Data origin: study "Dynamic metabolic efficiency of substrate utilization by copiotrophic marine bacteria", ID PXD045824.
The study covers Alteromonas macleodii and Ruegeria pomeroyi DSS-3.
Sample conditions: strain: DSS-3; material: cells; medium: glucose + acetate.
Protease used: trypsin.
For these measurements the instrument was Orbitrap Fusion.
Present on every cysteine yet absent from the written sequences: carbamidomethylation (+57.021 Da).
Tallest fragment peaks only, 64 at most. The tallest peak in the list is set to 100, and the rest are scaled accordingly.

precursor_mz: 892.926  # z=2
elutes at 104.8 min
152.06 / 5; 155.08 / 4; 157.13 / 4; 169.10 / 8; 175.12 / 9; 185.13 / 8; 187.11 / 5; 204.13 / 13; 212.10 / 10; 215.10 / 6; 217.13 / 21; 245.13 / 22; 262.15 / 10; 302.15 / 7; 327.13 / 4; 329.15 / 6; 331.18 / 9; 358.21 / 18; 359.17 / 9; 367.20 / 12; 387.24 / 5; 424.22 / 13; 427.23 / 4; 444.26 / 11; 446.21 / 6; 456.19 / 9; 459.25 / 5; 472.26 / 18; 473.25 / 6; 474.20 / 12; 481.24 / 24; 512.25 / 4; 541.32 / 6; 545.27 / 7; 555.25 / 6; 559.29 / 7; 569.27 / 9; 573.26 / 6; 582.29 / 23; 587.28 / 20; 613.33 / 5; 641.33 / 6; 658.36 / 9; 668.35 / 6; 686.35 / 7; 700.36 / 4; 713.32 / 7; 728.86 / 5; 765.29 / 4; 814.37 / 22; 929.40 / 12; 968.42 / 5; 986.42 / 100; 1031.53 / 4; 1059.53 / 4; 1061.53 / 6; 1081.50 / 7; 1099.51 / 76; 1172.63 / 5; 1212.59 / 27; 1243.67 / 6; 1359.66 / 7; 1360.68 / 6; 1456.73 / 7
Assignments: 986.42: y10, 1099.51: y11, 1212.59: y12, 481.24: y5, 582.29: y6, 814.37: y8, 245.13: int. PF, 217.13: int. PF-28, 358.21: int. PFL, 424.22: y4, 204.13: y2, 367.20: y3, 929.40: y9, 212.10: int. GGP, 359.17: int. GGPF, 658.36: a7, 713.32: y7, 1359.66: y13, 302.15: int. GPF, 545.27: a6, 686.35: b7, 1081.50: y11-18, 573.26: b6, 215.10: b2, 329.15: b4, 668.35: b7-18, 187.11: a2, 968.42: y10-18, 728.86: y14^2, 155.08: int. GP, 327.13: int. DGGP
Peptide matches:
- VDGGPFLIGDTMTGGYGK: 99%
Modifications: none
Molecular formula: C79H121N19O26S
Monoisotopic mass: 1783.8451 Da
Taxon: Ruegeria pomeroyi
Neutral mass: 1783.837 Da
Residues whose order the peaks leave open: V1-D2, G17-K18